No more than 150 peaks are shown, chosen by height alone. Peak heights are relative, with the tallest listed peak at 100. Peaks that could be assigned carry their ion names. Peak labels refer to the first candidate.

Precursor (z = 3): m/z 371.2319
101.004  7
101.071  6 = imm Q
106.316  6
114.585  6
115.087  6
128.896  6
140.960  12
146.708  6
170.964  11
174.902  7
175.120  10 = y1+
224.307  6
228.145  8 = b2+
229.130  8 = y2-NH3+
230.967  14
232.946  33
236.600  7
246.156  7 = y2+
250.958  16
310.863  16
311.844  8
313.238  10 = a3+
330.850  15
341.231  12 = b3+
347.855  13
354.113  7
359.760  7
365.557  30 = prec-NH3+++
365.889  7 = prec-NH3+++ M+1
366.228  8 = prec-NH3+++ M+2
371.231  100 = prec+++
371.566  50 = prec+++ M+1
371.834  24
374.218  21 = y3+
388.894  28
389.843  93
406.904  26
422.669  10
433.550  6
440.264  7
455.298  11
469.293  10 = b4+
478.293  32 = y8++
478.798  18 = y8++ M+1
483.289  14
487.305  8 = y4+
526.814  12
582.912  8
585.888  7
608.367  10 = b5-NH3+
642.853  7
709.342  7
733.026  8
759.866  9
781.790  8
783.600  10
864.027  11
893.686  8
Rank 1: RALQRLQAR, very strong, 99%
Modifications: none | Formula: C46H86N20O12 | Cleavages seen: 8 of 8 | Measured neutral mass: 1110.674 Da

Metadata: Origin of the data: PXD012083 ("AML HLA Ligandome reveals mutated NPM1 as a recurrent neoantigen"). Sample organism: Homo sapiens. Sample conditions: material: peripheral blood mononuclear cells; clinical group: acute myeloid leukemia; extract: HLA-bound peptides (immunoprecipitation). A protease was not used on the sample before the peptides were measured. For these spectra the fragmentation method was HCD.